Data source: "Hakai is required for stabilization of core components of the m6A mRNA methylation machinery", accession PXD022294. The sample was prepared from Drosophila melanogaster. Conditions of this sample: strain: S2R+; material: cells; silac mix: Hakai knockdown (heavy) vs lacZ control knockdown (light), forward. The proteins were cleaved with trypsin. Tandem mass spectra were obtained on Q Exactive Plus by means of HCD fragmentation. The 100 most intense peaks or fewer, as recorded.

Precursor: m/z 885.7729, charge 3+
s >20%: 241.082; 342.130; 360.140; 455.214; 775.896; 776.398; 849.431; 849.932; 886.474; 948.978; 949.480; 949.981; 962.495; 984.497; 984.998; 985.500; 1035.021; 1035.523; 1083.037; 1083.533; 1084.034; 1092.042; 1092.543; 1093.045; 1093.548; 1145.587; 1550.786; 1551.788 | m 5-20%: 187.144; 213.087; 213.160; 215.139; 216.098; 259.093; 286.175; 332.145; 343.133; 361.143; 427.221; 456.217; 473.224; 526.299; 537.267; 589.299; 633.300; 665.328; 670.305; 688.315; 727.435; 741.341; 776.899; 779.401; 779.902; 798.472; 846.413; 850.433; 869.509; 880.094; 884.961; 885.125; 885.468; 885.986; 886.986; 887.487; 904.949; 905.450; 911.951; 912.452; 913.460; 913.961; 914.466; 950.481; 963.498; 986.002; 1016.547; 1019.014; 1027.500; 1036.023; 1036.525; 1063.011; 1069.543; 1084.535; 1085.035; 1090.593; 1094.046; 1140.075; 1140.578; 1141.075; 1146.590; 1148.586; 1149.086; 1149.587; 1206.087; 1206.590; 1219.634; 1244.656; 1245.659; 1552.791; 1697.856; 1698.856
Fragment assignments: int. TI-CO at 187.14, int. TI at 215.14, int. NT at 216.10, b2-H2O at 241.08, b2 at 259.09, a3 at 332.15, b3-H2O at 342.13, b3-H2O isotope at 343.13, b3 at 360.14, b3 isotope at 361.14, b4-H2O at 455.21, b4-H2O isotope at 456.22, b4 at 473.22, y4 at 537.27, int. PSFEK at 589.30, y5 at 665.33, b6-H2O at 670.31, b6 at 688.32, b7-H2O at 741.34, y13 2+ at 775.90, y13 2+ isotope at 776.40, y13 2+ 2nd isotope at 776.90, y14 2+ at 849.43, y14 2+ isotope at 849.93, y14 2+ 2nd isotope at 850.43, y15-NH3 2+ at 904.95, y15-NH3 2+ isotope at 905.45, y15 2+ at 913.46, y15 2+ isotope at 913.96, y15 2+ 2nd isotope at 914.47, y16 2+ at 948.98, y16 2+ isotope at 949.48, y16 2+ 2nd isotope at 949.98, y16 2+ 3rd isotope at 950.48, y8 at 962.50, y8 isotope at 963.50, y17 2+ at 984.50, y17 2+ isotope at 985.00, y17 2+ 2nd isotope at 985.50, y17 2+ 3rd isotope at 986.00, y18 2+ at 1035.02, y18 2+ isotope at 1035.52, y18 2+ 2nd isotope at 1036.02, y18 2+ 3rd isotope at 1036.53, y19-H2O 2+ at 1083.04, y19-NH3 2+ at 1083.53, y19-NH3 2+ isotope at 1084.03, y19-NH3 2+ 2nd isotope at 1084.54, y19-NH3 2+ 3rd isotope at 1085.04, y9 at 1090.59, y19 2+ at 1092.04, y19 2+ isotope at 1092.54, y19 2+ 2nd isotope at 1093.05, y19 2+ 3rd isotope at 1093.55, y20-NH3 2+ at 1140.08, y20-NH3 2+ isotope at 1140.58, y20-NH3 2+ 2nd isotope at 1141.08, y20 2+ at 1148.59, y20 2+ isotope at 1149.09, y20 2+ 2nd isotope at 1149.59, y10 at 1219.63, y13 at 1550.79, y13 isotope at 1551.79, y13 2nd isotope at 1552.79, y14 at 1697.86, y14 isotope at 1698.86
Putative IDs:
1) (+42.01)-SETINTAAQFPSFEKPTVQFNEK - near certain, 99%
Mass error: +3.9 ppm
Explained intensity: 83%
Bond coverage: 14 of 22
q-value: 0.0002
Source protein: Eukaryotic translation initiation factor 3 subunit D-1 (eIF3d1, Q9VCK0)
Location: 2-24
Taxon: Drosophila melanogaster